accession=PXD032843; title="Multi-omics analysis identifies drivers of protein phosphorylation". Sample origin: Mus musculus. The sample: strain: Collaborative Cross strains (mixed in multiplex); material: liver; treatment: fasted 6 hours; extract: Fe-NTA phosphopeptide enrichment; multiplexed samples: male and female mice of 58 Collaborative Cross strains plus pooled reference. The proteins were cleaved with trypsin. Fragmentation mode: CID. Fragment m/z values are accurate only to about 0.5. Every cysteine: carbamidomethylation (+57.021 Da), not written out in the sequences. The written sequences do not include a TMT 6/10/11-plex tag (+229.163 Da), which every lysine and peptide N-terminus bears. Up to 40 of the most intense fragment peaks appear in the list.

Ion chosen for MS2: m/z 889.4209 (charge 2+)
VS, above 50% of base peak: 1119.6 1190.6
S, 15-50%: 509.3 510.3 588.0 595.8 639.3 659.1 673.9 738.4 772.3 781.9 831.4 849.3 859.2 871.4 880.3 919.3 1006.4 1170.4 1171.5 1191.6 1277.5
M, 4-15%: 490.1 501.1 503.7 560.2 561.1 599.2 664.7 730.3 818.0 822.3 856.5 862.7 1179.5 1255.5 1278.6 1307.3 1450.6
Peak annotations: 490.1 y5-98, 501.1 y4, 588.0 y5, 599.2 b4, 659.1 y6, 730.3 b5, 772.3 y7, 831.4 a6, 859.2 b6, 880.3 precursor-18^2, 919.3 y8, 1006.4 b7, 1119.6 b8, 1179.5 y10, 1190.6 b9, 1191.6 b9 13C, 1277.5 b10, 1278.6 b10 13C, 1307.3 y11
Ranking:
1. AAVQMEFLASS[Phospho]ESV (confidence 55%)
2. AAVQMEFLASSES[Phospho]V (confidence 40%)
Protein's organism: Mus musculus